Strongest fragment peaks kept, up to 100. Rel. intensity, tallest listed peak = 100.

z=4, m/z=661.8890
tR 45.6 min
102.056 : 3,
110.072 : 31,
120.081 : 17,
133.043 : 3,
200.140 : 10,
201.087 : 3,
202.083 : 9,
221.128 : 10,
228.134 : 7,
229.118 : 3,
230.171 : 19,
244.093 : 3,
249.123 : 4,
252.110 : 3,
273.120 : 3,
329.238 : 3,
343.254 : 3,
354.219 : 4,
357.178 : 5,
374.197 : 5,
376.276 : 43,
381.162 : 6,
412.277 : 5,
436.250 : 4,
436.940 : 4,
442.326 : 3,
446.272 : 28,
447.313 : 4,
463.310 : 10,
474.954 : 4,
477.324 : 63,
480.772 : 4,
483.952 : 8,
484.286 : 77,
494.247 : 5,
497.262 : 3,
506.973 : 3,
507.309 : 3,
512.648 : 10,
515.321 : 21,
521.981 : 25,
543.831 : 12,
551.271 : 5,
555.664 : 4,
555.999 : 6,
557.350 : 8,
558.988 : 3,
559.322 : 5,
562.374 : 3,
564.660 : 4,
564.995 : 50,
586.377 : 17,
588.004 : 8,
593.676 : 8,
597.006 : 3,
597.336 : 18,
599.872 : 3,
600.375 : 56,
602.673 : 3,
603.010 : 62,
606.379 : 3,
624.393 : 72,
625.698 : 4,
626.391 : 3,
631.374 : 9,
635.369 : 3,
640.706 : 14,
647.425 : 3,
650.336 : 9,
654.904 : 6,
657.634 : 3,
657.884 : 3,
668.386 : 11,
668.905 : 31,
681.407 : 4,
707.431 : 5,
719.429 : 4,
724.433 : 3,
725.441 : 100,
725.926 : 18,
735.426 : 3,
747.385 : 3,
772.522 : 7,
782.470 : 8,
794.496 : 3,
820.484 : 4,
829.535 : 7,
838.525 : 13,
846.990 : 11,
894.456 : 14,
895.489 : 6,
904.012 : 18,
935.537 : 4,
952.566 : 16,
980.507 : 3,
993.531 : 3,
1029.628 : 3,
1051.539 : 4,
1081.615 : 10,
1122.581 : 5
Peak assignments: y1 +K[+229.1629] at 376.276, y2 +T at 477.324, y3 +F at 624.393, y4 +T at 725.441, y5 +I at 838.525, y6 +N at 952.566, y7 +E at 1081.615, b1 +[+229.1629]-V at 329.238, b2 +I at 442.326, b3 +D at 557.350, b5 +K[+229.1629]D at 1029.628, b5²⁺ at 515.321, b6²⁺ +G at 543.831, b7²⁺ +I at 600.375, b8²⁺ +H at 668.905, b8³⁺ at 446.272, b9²⁺ +N at 725.926, b9³⁺ at 484.286, b10²⁺ +L at 782.470, b10³⁺ at 521.981, b11²⁺ +E at 846.990, b11³⁺ at 564.995, b12²⁺ +N at 904.012, b12³⁺ at 603.010, b13³⁺ +I at 640.706, y3-H2O at 606.379, y4-H2O at 707.431, y4-H2O²⁺ at 354.219, y6-NH3 at 935.537, b12-NH3²⁺ at 895.489, precursor-NH3⁴⁺ at 657.634, internal NL-CO at 200.140, internal TF-CO at 221.128, internal NL at 228.134, internal ID at 229.118, internal EN at 244.093, internal TF at 249.123, internal HN at 252.110, internal NLE at 357.178, internal IDK[+229.1629] at 586.377, imm E at 102.056, imm H at 110.072, imm F at 120.081, cleaved tag at 230.171, precursor-NH3⁴⁺ isotope at 657.884
Suggested sequence: [+229.1629]-VIDK[+229.1629]DGIHNLENITFTK[+229.1629] (near certain)
Modified residues: a TMT 6/10/11-plex tag on the N-terminus, a TMT 6/10/11-plex tag on K4 and a TMT 6/10/11-plex tag on K17
Molecular formula: C111[13C]12H201N26[15N]3O34
Intensity explained: 76%
Backbone bonds with an ion: 15 of 16
Protein's organism: Rattus norvegicus
Observed mass: 2643.527 Da

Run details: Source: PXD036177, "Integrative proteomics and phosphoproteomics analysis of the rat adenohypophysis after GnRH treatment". Organism(s): Rattus norvegicus. Recorded for this sample: material: adenohypophysis; multiplexed conditions: negative control and GnRH (gonadorelin) treated. Protease used: trypsin. Peptides were fragmented with HCD and the spectra were recorded on Q Exactive HF.